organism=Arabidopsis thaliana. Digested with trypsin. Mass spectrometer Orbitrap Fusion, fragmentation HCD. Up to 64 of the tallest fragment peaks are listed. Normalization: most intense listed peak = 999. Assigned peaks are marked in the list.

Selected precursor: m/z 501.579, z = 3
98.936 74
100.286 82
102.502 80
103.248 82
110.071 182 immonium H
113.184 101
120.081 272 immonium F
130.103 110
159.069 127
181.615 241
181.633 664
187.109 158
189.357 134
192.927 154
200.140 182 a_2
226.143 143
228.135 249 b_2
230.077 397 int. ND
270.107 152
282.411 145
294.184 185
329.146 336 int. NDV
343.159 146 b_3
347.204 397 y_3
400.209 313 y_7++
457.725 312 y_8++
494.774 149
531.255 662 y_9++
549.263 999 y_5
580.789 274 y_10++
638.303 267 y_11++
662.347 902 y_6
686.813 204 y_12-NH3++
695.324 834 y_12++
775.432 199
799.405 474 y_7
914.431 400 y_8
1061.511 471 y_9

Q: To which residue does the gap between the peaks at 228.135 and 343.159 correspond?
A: The separation is 115.024, consistent with aspartate (D) at residue mass 115.027.

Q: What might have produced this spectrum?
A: INDVFDHISDATR
Chance of being right: 99%
Also possible: none in contention